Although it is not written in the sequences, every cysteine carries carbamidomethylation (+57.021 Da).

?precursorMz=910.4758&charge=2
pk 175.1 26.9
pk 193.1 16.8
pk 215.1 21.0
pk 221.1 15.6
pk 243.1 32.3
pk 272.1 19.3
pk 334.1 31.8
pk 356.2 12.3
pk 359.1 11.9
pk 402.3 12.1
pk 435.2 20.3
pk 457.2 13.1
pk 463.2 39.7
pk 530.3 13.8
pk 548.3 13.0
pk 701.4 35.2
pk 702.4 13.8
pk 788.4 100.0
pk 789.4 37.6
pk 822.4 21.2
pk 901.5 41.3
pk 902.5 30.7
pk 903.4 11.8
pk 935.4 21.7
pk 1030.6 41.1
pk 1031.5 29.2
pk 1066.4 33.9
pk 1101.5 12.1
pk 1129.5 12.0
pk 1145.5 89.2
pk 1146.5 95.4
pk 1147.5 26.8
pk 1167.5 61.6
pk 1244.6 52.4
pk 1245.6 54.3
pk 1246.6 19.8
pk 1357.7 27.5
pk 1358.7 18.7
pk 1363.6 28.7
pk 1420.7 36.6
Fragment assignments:
y1: 175.1
y4: 530.3
y6: 701.4
y7: 788.4
y9: 1030.6
y10: 1145.5
y11: 1244.6
y12: 1357.7
b2: 221.1
b3: 334.1
b4: 463.2
b10-H2O: 1101.5
a2: 193.1
a4: 435.2
a5: 548.3
y6 M+1: 702.4
y7 M+1: 789.4
y9 M+1: 1031.5
y12 M+1: 1358.7
Best hit: GYIELVDEISGNEILR (prob. 99%)
PTMs: none | Chemical formula: C80H130N20O28 | Monoisotopic mass: 1818.9363 Da | Error: +0.4 ppm | Share of listed intensity explained: 51% | Bond coverage: 10 of 15 | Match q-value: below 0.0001

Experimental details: Material from Trichodesmium erythraeum IMS101 was analysed. Sample details: strain: IMS101. The proteins were cleaved with trypsin. Data were collected on Orbitrap Fusion. MS2 resolution: low (0.5 m/z tolerance).